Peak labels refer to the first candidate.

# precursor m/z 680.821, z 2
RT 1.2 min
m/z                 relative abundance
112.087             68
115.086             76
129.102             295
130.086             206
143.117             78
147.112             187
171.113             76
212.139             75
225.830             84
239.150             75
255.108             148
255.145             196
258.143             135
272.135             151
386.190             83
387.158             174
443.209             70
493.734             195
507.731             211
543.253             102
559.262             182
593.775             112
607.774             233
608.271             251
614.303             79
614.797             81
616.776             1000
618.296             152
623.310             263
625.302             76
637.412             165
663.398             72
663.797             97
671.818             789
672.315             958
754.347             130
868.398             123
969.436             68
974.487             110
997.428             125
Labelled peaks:
ion	m/z
y1+ +K	147.112
y8+	974.487
y10++ +RD	623.310
b2+ +DR	272.135
b3+ +D	387.158
b4+ +R	543.253
b6++ +VE	386.190
b7++ +N	443.209
b8++ +E	507.731
b10++ +AE	607.774
y1-H2O+	129.102
y1-NH3+	130.086
y2-H2O+	258.143
y10-H2O++	614.303
y10-NH3++	614.797
b2-NH3+	255.108
b5-NH3+	625.302
b6-NH3+	754.347
b7-NH3+	868.398
b8-NH3+	997.428
parent-H2O++	671.818
parent-NH3++	672.315
imm(R-NH3)	112.087
b10++ isotope	608.271
Ranking:
* DRDRVENEAEK 0.99
Elemental formula: C53H89N19O23
Cleavages seen: 8 of 10
Protein match: Bromodomain-containing protein 7 (BRD7, Q9NPI1)
Position in protein: 93-103
Species: Homo sapiens
Precursor neutral mass: 1359.627 Da
Residues whose order the peaks leave open: V5-E6, A9-E10

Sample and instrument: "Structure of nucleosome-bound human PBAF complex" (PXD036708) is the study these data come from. The specimen is from Homo sapiens. Conditions of this sample: strain: Expi293F; material: purified recombinant PBAF complex bound to acetylated nucleosome; treatment: DSS cross-linking with ADP-BeF3. The protease here was trypsin. Spectra were recorded on Q Exactive using HCD fragmentation.